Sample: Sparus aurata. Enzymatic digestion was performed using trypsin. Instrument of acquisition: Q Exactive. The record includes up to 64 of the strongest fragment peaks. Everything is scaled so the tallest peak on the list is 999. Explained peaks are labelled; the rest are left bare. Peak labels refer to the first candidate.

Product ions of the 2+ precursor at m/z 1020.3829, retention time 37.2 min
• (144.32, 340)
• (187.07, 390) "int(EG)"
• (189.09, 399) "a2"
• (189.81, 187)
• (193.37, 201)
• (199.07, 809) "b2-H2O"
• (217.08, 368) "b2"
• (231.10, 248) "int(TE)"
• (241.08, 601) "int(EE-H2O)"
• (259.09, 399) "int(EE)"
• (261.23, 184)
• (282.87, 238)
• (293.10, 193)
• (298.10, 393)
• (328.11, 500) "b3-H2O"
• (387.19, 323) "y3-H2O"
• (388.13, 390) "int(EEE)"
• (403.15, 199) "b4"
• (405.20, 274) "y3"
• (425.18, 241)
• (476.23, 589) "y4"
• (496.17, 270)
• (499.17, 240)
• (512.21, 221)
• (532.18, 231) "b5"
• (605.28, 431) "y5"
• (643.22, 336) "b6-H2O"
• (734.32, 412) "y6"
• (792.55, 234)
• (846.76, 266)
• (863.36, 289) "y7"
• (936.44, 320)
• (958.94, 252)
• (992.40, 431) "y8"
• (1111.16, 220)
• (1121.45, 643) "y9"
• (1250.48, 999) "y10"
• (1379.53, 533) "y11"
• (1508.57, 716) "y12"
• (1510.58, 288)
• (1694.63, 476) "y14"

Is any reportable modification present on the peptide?
Modifications to report: none.

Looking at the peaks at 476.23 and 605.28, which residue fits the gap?
The gap is 129.05, which matches glutamate (E), residue mass 129.04.

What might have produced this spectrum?
1) DTEGEEEEEEEEEAEEK (very high)

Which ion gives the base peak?
m/z: 1250.48 | Ion: y10 | Description: the last 10 residues (EEEEEEAEEK), charge 1+

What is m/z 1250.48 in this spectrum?
The m/z 1250.48 peak is y10, meaning the last 10 residues (EEEEEEAEEK), charge 1+.